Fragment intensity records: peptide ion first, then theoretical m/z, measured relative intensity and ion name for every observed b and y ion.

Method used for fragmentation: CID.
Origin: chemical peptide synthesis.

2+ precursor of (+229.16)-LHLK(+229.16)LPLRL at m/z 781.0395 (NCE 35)
x=288.203 y=2 (y2)
x=343.254 y=31 (b1)
x=401.287 y=1 (y3)
x=475.831 y=13 (b4 2+)
x=480.313 y=29 (b2)
x=484.845 y=2 (y6 2+)
x=498.340 y=32 (y4)
x=532.373 y=22 (b5 2+)
x=541.387 y=3 (y7 2+)
x=580.900 y=5 (b6 2+)
x=593.397 y=17 (b3)
x=609.916 y=48 (y8 2+)
x=611.424 y=22 (y5)
x=637.442 y=20 (b7 2+)
x=715.492 y=100 (b8 2+)
x=950.655 y=32 (b4)
x=968.682 y=39 (y6)
x=1063.739 y=32 (b5)
x=1081.766 y=34 (y7)
x=1218.825 y=60 (y8)
x=1273.876 y=7 (b7)

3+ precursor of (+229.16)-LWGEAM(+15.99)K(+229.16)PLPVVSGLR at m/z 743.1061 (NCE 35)
x=288.203 y=2 (y2)
x=315.700 y=10 (y6 2+)
x=343.254 y=34 (b1)
x=345.224 y=4 (y3)
x=432.257 y=9 (y4)
x=529.334 y=18 (b2)
x=531.325 y=8 (y5)
x=586.355 y=7 (b3)
x=630.393 y=10 (y6)
x=645.868 y=60 (b7 2+)
x=647.924 y=26 (y10 2+)
x=694.394 y=29 (b8 2+)
x=715.398 y=79 (b4)
x=727.446 y=54 (y7)
x=750.936 y=20 (b9 2+)
x=756.960 y=50 (y12 2+)
x=786.435 y=12 (b5)
x=799.462 y=4 (b10 2+)
x=821.482 y=8 (y13 2+)
x=840.530 y=3 (y8)
x=848.997 y=27 (b11 2+)
x=849.992 y=25 (y14 2+)
x=898.531 y=14 (b12 2+)
x=933.470 y=6 (b6)
x=937.583 y=79 (y9)
x=942.047 y=19 (b13 2+)
x=943.032 y=100 (y15 2+)
x=970.558 y=25 (b14 2+)
x=1027.100 y=28 (b15 2+)
x=1387.781 y=1 (b8)

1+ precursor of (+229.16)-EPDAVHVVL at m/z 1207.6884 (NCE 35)
x=359.213 y=4 (b1)
x=467.298 y=2 (y4)
x=571.292 y=34 (b3)
x=637.403 y=2 (y6)
x=642.330 y=20 (b4)
x=741.398 y=45 (b5)
x=849.483 y=17 (y8)
x=878.457 y=70 (b6)
x=977.525 y=100 (b7)
x=1076.594 y=86 (b8)

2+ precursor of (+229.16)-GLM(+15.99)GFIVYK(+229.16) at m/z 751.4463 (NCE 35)
x=287.192 y=15 (b1)
x=376.276 y=55 (y1)
x=400.276 y=36 (b2)
x=539.339 y=100 (y2)
x=547.311 y=17 (b3)
x=604.333 y=30 (b4)
x=608.354 y=1 (y8 2+)
x=638.407 y=76 (y3)
x=864.485 y=41 (b6)
x=898.560 y=15 (y5)
x=955.581 y=47 (y6)
x=963.553 y=50 (b7)
x=1102.617 y=13 (y7)
x=1126.617 y=32 (b8)
x=1215.701 y=7 (y8)

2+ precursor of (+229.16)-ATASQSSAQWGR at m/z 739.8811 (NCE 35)
x=232.140 y=4 (y2)
x=301.207 y=52 (b1)
x=352.677 y=1 (y6 2+)
x=402.255 y=47 (b2)
x=418.220 y=19 (y3)
x=473.292 y=49 (b3)
x=546.278 y=24 (y4)
x=560.324 y=32 (b4)
x=617.315 y=24 (y5)
x=688.383 y=48 (b5)
x=704.347 y=34 (y6)
x=775.415 y=27 (b6)
x=791.379 y=66 (y7)
x=862.447 y=29 (b7)
x=919.438 y=46 (y8)
x=933.484 y=42 (b8)
x=1006.470 y=100 (y9)
x=1061.542 y=92 (b9)
x=1077.507 y=56 (y10)
x=1178.555 y=89 (y11)
x=1247.622 y=24 (b10)
x=1304.643 y=30 (b11)

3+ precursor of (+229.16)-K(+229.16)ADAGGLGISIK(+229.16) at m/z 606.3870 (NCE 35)
x=294.218 y=2 (b1 2+)
x=329.736 y=3 (b2 2+)
x=376.276 y=22 (y1)
x=387.250 y=100 (b3 2+)
x=422.768 y=6 (b4 2+)
x=430.294 y=1 (y6 2+)
x=451.279 y=5 (b5 2+)
x=479.790 y=26 (b6 2+)
x=487.316 y=1 (y8 2+)
x=489.360 y=17 (y2)
x=522.834 y=19 (y9 2+)
x=536.332 y=47 (b7 2+)
x=564.843 y=98 (b8 2+)
x=576.392 y=60 (y3)
x=580.348 y=1 (y10 2+)
x=587.428 y=6 (b1)
x=621.385 y=28 (b9 2+)
x=658.465 y=1 (b2)
x=664.901 y=27 (b10 2+)
x=689.476 y=9 (y4)
x=721.443 y=5 (b11 2+)
x=746.497 y=29 (y5)
x=773.492 y=3 (b3)
x=844.529 y=3 (b4)
x=859.581 y=2 (y6)
x=901.551 y=2 (b5)
x=916.603 y=2 (y7)
x=958.572 y=2 (b6)
x=973.624 y=3 (y8)
x=1044.661 y=22 (y9)
x=1071.656 y=1 (b7)
x=1128.678 y=2 (b8)

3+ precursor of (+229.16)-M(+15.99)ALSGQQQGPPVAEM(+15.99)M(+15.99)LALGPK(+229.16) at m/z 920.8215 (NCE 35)
x=376.276 y=22 (y1)
x=377.206 y=11 (b1)
x=448.243 y=4 (b2)
x=473.328 y=39 (y2)
x=530.350 y=100 (y3)
x=561.327 y=24 (b3)
x=625.838 y=1 (y9 2+)
x=643.434 y=39 (y4)
x=648.359 y=6 (b4)
x=661.357 y=9 (y10 2+)
x=710.891 y=2 (y11 2+)
x=714.471 y=17 (y5)
x=759.417 y=1 (y12 2+)
x=807.943 y=41 (y13 2+)
x=827.555 y=9 (y6)
x=833.439 y=12 (b6)
x=836.454 y=20 (y14 2+)
x=900.483 y=15 (y15 2+)
x=961.497 y=7 (b7)
x=964.513 y=6 (y16 2+)
x=974.591 y=6 (y7)
x=1028.542 y=1 (y17 2+)
x=1057.053 y=4 (y18 2+)
x=1089.556 y=34 (b8)
x=1100.569 y=4 (y19 2+)
x=1146.578 y=33 (b9)
x=1157.111 y=4 (y20 2+)
x=1243.630 y=1 (b10)
x=1250.669 y=5 (y9)
x=1321.706 y=7 (y10)
x=1439.751 y=27 (b12)
x=1510.789 y=9 (b13)
x=1517.827 y=1 (y12)
x=1639.831 y=6 (b14)
x=1671.901 y=2 (y14)

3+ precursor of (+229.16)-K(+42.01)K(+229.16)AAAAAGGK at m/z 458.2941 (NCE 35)
x=131.081 y=1 (y3 2+)
x=147.113 y=4 (y1)
x=202.119 y=1 (y5 2+)
x=204.134 y=6 (y2)
x=261.156 y=11 (y3)
x=273.156 y=2 (y7 2+)
x=308.674 y=2 (y8 2+)
x=332.193 y=7 (y4)
x=379.270 y=6 (b2 2+)
x=400.276 y=11 (b1)
x=403.230 y=5 (y5)
x=414.789 y=12 (b3 2+)
x=450.308 y=43 (b4 2+)
x=474.267 y=6 (y6)
x=485.826 y=35 (b5 2+)
x=487.303 y=13 (y9 2+)
x=521.345 y=64 (b6 2+)
x=545.304 y=6 (y7)
x=556.863 y=53 (b7 2+)
x=585.374 y=76 (b8 2+)
x=613.885 y=100 (b9 2+)
x=616.341 y=5 (y8)
x=757.534 y=1 (b2)
x=828.571 y=2 (b3)

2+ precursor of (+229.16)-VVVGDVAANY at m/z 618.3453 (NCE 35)
x=296.124 y=17 (y2)
x=329.239 y=3 (b1)
x=367.161 y=6 (y3)
x=428.307 y=7 (b2)
x=438.198 y=7 (y4)
x=527.375 y=100 (b3)
x=537.267 y=10 (y5)
x=584.397 y=36 (b4)
x=652.294 y=22 (y6)
x=699.424 y=14 (b5)
x=709.315 y=3 (y7)
x=798.492 y=36 (b6)
x=808.384 y=3 (y8)
x=869.529 y=26 (b7)
x=907.452 y=2 (y9)
x=940.567 y=39 (b8)
x=1054.609 y=3 (b9)

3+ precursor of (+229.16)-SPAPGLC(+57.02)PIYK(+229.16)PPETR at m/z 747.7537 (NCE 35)
x=276.167 y=23 (y2)
x=317.202 y=18 (b1)
x=478.790 y=5 (y6 2+)
x=485.292 y=28 (b3)
x=502.262 y=5 (y4)
x=560.322 y=15 (y7 2+)
x=582.345 y=8 (b4)
x=599.315 y=54 (y5)
x=639.366 y=15 (b5)
x=665.390 y=54 (y9 2+)
x=752.450 y=13 (b6)
x=801.947 y=5 (y11 2+)
x=821.973 y=100 (b11 2+)
x=878.984 y=41 (y13 2+)
x=912.481 y=28 (b7)
x=914.503 y=8 (y14 2+)
x=919.026 y=3 (b13 2+)
x=956.573 y=18 (y6)
x=963.029 y=33 (y15 2+)
x=983.547 y=92 (b14 2+)
x=1034.071 y=10 (b15 2+)
x=1119.636 y=15 (y7)
x=1122.618 y=8 (b9)
x=1285.681 y=3 (b10)
x=1329.773 y=21 (y9)
x=1489.803 y=3 (y10)

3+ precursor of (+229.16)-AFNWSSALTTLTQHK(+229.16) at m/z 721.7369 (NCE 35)
x=257.171 y=10 (y2 2+)
x=301.207 y=4 (b1)
x=371.724 y=10 (y4 2+)
x=376.276 y=54 (y1)
x=428.266 y=8 (y5 2+)
x=448.276 y=6 (b2)
x=478.790 y=10 (y6 2+)
x=513.335 y=100 (y2)
x=529.314 y=12 (y7 2+)
x=562.319 y=20 (b3)
x=585.856 y=6 (y8 2+)
x=621.374 y=6 (y9 2+)
x=641.393 y=32 (y3)
x=664.890 y=6 (y10 2+)
x=708.406 y=4 (y11 2+)
x=742.441 y=74 (y4)
x=748.398 y=18 (b4)
x=801.446 y=4 (y12 2+)
x=835.430 y=14 (b5)
x=855.525 y=28 (y5)
x=858.468 y=4 (y13 2+)
x=894.468 y=30 (b14 2+)
x=922.462 y=14 (b6)
x=932.002 y=8 (y14 2+)
x=956.573 y=22 (y6)
x=993.499 y=54 (b7)
x=1057.620 y=18 (y7)
x=1106.583 y=26 (b8)
x=1170.704 y=4 (y8)
x=1207.631 y=12 (b9)
x=1308.679 y=4 (b10)
x=1421.763 y=4 (b11)
x=1522.810 y=2 (b12)
x=1650.869 y=2 (b13)

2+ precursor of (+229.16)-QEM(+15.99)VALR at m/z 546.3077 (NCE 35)
x=175.119 y=50 (y1)
x=358.229 y=50 (b1)
x=487.271 y=100 (b2)
x=605.344 y=50 (y5)
x=634.307 y=50 (b3)
x=733.375 y=50 (b4)
x=734.387 y=50 (y6)
x=804.412 y=75 (b5)
x=917.496 y=100 (b6)

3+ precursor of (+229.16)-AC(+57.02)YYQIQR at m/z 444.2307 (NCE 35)
x=175.119 y=33 (y1)
x=272.664 y=41 (y4 2+)
x=301.207 y=5 (b1)
x=303.178 y=32 (y2)
x=354.195 y=12 (y5 2+)
x=416.262 y=100 (y3)
x=435.727 y=88 (y6 2+)
x=461.238 y=8 (b2)
x=515.742 y=27 (y7 2+)
x=544.320 y=68 (y4)
x=624.301 y=18 (b3)
x=707.383 y=27 (y5)
x=787.365 y=3 (b4)